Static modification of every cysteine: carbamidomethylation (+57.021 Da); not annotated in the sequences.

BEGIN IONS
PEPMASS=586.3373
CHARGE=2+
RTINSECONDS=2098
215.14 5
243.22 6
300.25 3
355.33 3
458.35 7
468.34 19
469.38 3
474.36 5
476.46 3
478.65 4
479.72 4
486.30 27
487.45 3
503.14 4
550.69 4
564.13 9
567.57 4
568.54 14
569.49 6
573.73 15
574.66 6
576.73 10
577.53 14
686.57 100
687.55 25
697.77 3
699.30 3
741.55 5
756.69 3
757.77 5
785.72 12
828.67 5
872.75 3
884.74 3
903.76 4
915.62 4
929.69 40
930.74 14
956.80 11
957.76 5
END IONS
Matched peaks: 243.22 b2+; 300.25 b3+; 468.34 b5-H2O+; 476.46 y4+; 486.30 b5+; 487.45 b5+ M+1; 577.53 precursor-H2O++; 686.57 y6+; 687.55 y6+ M+1; 785.72 y7+; 872.75 y8+; 884.74 b9+; 929.69 y9+; 930.74 y9+ M+1
Candidate: LEGSVPLSTLR 99%
Mods: none
Molecular formula: C51H90N14O17
Error: -0.7 ppm
Cleavages seen: 6 of 10
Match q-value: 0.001
Measured neutral mass: 1170.660 Da
Specificity: one end was not made by the enzyme
Residues the ladder does not order: L1-E2, P6-L7, S8-T9, L10-R11

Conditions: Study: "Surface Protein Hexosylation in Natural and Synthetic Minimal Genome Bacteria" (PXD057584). The study covers Mycoplasmoides genitalium G37 and Mycoplasma mycoides subsp. capri str. GM12. Digestion: trypsin. Instrument | LTQ Orbitrap Velos Pro. Fragment masses are of low resolution, good to about 0.5 m/z.